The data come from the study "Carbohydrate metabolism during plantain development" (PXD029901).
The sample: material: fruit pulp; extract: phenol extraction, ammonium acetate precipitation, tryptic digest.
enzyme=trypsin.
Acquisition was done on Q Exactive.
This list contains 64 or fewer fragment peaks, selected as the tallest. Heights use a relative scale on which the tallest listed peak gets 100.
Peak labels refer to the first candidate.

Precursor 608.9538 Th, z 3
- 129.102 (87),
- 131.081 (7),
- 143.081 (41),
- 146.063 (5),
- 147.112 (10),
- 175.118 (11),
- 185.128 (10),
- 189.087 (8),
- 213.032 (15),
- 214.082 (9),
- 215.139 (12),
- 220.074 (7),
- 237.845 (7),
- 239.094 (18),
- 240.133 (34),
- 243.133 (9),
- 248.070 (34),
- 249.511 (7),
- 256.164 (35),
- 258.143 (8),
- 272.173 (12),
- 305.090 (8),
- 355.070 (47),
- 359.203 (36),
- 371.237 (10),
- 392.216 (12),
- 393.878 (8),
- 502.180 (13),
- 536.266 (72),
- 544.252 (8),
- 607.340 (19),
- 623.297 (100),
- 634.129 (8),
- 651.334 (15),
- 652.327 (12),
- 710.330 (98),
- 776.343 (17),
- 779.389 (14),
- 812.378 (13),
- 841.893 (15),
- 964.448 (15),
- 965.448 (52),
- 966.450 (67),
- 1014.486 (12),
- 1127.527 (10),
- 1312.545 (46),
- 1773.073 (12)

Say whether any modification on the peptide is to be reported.
Nope.

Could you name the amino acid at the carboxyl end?
K, lysine.

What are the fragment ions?
y1-H2O 129.10
b2 143.08
y1 147.11
int(AL) 185.13
int(TS) 189.09
int(LE-CO) 215.14
int(EK-H2O) 240.13
int(LE) 243.13
b3 256.16
int(EK) 258.14
y4 392.22
y6 536.27
y7 623.30
y8 710.33
y16-H2O 2+ 776.34
y17 2+ 841.89
y14 1312.55

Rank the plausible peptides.
AALEKPSSDDTSSGSTSGK [99%]